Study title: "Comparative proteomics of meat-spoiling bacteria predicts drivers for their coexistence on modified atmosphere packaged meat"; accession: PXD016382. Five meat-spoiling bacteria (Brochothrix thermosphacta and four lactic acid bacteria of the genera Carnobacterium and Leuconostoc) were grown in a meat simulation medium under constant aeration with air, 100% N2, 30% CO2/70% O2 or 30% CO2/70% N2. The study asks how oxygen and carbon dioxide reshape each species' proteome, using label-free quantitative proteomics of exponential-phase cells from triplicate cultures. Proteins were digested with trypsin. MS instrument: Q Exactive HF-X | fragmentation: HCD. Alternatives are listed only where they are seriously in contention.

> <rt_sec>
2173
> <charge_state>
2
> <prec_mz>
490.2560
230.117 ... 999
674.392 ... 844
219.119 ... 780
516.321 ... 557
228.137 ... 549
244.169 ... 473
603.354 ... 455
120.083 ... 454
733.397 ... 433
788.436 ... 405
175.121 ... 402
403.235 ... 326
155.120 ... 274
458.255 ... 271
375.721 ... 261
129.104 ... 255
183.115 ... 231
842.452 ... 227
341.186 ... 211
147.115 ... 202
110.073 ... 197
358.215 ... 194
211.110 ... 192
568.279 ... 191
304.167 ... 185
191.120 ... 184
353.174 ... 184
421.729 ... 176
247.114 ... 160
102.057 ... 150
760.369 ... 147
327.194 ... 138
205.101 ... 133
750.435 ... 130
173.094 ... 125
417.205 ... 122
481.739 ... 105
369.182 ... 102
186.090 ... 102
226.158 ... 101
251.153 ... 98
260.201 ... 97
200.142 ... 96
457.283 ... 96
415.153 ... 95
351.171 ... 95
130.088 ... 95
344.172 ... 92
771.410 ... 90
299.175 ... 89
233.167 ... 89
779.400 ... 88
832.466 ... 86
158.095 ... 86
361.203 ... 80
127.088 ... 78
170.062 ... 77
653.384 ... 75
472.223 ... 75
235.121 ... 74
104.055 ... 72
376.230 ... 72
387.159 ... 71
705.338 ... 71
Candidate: M(ox)VEFVNPK
How sure: confident
Modifications: oxidation on M1
Formula: C44H70N10O13S
Calculated monoisotopic mass: 978.4845 Da
Intensity explained: 32%
Cleavages seen: 6 of 7
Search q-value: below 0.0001
Protein match: Small ribosomal subunit protein uS5 (rpsE, A0AB35FZU4)
Location: 1-8
Measured neutral mass: 978.497 Da
Fragment assignments: 102.06 E immonium, 104.06 M immonium, 120.08 F immonium, 129.10 y(1)-18, 130.09 y(1)-17, 147.12 y(1), 183.12 b(2)-64, 219.12 a(2), 226.16 y(2)-18, 244.17 y(2), 247.11 b(2), 341.19 y(3)-17, 358.22 y(3), 457.28 y(4), 458.26 precursor-64^2+, 481.74 precursor-17^2+, 733.40 y(6), 832.47 y(7)